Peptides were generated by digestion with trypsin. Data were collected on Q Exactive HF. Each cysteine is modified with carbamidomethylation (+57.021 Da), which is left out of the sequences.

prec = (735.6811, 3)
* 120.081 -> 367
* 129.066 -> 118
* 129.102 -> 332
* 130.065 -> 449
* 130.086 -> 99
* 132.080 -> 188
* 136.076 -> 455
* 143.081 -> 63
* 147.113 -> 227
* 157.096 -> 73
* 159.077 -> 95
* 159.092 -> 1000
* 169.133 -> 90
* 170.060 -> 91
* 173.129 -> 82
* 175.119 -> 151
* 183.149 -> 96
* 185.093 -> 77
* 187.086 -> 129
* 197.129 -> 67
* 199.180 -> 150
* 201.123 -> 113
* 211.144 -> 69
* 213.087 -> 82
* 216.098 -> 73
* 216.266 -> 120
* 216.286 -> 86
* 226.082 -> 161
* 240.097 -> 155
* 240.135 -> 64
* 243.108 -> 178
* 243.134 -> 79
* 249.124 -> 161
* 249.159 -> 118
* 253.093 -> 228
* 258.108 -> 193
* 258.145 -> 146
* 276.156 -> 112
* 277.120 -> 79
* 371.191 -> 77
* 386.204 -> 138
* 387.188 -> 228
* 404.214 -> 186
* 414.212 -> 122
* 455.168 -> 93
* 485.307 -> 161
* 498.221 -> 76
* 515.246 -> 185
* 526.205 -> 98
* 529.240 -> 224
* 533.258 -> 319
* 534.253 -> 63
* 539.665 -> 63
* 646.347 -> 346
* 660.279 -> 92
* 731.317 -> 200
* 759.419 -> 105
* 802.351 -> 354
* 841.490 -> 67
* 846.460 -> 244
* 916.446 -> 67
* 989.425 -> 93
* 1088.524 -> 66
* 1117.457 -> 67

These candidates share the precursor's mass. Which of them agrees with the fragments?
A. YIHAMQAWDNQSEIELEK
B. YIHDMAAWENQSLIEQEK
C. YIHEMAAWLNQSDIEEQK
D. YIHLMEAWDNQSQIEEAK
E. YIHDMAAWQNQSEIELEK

Answer: B
Count of matched b and y ions: 3 for A, 13 for B, 5 for C, 2 for D and 7 for E.

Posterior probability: 99%
Assignments:
159.092	immonium W
136.076	immonium Y
802.351	b7
646.347	y5
129.102	y1-18
533.258	y4
846.460	y7
253.093	HD internal
387.188	y3-17
147.113	y1
529.240	b4
731.317	b6
258.108	EQ internal
404.214	y3
515.246	y4-18
243.108	NQ internal
240.097	EQ-18 internal
258.145	y2-18
386.204	y3-18
414.212	b3
249.159	a2
201.123	SL internal
276.156	y2
759.419	y6
130.086	y1-17
455.168	HDMA internal
660.279	b5
173.129	SL-28 internal
243.134	IE internal
371.191	IEQ internal
216.098	QS internal
1117.457	b9
143.081	AA internal